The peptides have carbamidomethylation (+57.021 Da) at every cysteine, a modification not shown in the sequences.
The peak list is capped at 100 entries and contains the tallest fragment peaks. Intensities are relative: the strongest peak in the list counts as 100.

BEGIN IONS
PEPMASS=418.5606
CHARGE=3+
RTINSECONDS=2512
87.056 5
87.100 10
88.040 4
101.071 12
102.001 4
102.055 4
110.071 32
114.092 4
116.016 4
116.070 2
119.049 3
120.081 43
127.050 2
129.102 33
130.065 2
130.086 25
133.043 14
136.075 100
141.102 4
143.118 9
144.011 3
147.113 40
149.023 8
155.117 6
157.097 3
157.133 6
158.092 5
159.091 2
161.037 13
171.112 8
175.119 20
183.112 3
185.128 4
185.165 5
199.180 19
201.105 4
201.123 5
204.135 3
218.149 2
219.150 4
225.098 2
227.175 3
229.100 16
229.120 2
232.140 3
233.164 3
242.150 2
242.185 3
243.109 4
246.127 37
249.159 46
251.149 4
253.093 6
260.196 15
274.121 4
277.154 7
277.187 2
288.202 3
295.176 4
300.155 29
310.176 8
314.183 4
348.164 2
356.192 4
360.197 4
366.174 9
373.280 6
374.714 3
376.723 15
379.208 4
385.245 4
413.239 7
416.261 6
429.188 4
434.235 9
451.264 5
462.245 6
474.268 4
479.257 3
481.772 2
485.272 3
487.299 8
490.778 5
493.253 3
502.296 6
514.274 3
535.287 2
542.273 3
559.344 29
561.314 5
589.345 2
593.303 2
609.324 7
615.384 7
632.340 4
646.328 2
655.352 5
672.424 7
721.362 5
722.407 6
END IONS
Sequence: CILDHLNQLK (prob. 99%)
Modified residues: only the fixed ones
Elemental formula: C54H92N16O16S
Precursor mass error: +0.1 ppm
Share of listed intensity explained: 32%
Bonds covered: 7 of 9
Source protein: fructose-bisphosphate aldolase (Fba4, B7FRC1)
Location: 199-208
Organism: Phaeodactylum tricornutum
Measured neutral mass: 1252.660 Da
Order not fixed by the main ion series: C1-I2, N7-Q8
Identified fragments:
147.11 → y1
260.20 → y2
502.30 → y4
615.38 → y5
376.72 → y6^2
434.24 → y7^2
490.78 → y8^2
274.12 → b2
129.10 → y1-H2O
130.09 → y1-NH3
242.19 → y2-H2O
485.27 → y4-NH3
481.77 → y8-H2O^2
133.04 → a1
246.13 → a2
356.19 → internal-LNQ
366.17 → internal-LDH
479.26 → internal-ILDH
493.25 → internal-HLNQ
87.06 → imm N
88.04 → imm D
101.07 → imm Q
110.07 → imm H

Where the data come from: The material is from Phaeodactylum tricornutum. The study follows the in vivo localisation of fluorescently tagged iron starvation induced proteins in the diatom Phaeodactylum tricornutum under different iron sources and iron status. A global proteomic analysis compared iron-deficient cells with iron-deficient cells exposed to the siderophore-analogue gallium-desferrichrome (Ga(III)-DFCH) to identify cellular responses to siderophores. Sample details: material: cells. Proteins were digested with trypsin. Instrument: Q Exactive Plus.